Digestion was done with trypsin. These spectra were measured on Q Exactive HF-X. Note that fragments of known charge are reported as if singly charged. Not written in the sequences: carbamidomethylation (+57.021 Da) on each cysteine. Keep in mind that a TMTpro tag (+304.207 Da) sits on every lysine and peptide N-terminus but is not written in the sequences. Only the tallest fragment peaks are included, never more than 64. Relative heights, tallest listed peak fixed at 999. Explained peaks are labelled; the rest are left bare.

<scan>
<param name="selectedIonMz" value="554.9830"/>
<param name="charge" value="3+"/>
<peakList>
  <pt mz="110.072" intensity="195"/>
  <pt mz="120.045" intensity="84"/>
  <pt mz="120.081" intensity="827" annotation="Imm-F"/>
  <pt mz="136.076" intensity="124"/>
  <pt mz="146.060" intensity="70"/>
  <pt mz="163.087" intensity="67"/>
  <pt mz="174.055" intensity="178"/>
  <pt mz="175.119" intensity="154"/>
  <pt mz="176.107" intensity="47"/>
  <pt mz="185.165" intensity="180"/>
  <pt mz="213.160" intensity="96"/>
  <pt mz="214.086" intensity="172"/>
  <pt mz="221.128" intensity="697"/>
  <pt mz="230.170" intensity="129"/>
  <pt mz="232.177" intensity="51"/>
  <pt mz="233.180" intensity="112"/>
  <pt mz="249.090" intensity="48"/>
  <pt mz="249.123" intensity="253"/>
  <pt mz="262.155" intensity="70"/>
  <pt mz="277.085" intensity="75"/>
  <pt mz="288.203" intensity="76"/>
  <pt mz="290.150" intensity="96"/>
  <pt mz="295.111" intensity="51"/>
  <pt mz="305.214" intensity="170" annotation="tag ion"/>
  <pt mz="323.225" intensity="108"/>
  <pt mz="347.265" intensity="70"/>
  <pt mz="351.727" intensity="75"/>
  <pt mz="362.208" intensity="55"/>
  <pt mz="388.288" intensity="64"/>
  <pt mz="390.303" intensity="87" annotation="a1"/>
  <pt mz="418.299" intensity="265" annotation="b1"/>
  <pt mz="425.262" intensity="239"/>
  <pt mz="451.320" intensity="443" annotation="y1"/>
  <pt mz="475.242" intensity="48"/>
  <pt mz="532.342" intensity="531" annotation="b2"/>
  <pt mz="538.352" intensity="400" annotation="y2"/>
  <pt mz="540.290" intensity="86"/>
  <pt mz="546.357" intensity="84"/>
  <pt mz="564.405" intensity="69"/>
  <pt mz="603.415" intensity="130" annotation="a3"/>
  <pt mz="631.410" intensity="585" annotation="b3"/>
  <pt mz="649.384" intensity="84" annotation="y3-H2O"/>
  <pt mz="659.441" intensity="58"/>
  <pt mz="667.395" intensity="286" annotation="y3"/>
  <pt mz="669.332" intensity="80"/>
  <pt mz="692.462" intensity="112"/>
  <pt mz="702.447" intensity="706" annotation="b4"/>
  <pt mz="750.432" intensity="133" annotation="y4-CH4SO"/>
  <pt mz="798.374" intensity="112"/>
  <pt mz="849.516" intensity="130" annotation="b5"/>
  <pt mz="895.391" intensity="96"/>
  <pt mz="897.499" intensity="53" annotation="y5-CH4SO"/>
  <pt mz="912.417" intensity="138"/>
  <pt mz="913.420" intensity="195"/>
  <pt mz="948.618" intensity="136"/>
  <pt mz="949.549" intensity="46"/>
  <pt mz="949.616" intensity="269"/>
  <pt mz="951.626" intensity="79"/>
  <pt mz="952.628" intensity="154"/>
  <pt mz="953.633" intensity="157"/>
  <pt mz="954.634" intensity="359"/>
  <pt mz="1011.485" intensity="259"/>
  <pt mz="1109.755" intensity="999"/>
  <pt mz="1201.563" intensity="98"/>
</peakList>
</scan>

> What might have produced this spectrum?
LNVAFM[Oxidation]ESK [firm]

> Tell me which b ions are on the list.
b1, b2, b3, b4 and b5.

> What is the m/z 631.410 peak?
The annotation at m/z 631.410 is b3, which stands for the first 3 residues (LNV), charge 1+.

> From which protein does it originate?
Supervillin isoform X1 (SVIL, A0A9F5IXR4), residues 1498 to 1506.